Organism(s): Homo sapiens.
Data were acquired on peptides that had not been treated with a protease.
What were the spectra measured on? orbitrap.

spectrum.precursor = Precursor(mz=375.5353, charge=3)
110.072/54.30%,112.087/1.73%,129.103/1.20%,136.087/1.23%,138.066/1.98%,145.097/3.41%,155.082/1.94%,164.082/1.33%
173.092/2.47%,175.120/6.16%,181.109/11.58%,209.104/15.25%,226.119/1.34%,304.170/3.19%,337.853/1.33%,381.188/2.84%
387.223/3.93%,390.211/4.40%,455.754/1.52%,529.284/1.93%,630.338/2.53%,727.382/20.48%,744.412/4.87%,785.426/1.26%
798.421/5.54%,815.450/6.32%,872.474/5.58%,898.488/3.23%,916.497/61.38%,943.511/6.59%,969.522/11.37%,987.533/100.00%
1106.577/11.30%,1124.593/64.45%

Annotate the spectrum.
110.07 = immonium H, 112.09 = immonium R-NH3, 145.10 = int(AT-CO), 155.08 = int(AT-H2O), 173.09 = int(AT), 175.12 = y1, 181.11 = a2, 209.10 = b2, 381.19 = b4, 390.21 = y4, 529.28 = y5-NH3, 630.34 = y6-NH3, 727.38 = y7-NH3, 744.41 = y7, 798.42 = y8-NH3, 815.45 = y8, 898.49 = y9-H2O, 916.50 = y9, 969.52 = y10-H2O, 987.53 = y10, 1124.59 = precursor

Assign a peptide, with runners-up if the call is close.
HATAPTRGSAR
Confidence in the match: very strong, 99%

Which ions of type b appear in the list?
b2 and b4.

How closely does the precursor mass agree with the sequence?
m/z calculated: 375.5355. Resulting error: -0.5 ppm.

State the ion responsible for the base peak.
It is y10 at m/z 987.533: the last 10 residues (ATAPTRGSAR), charge 1+.

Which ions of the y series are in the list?
y1, y4, y7, y8, y9 and y10.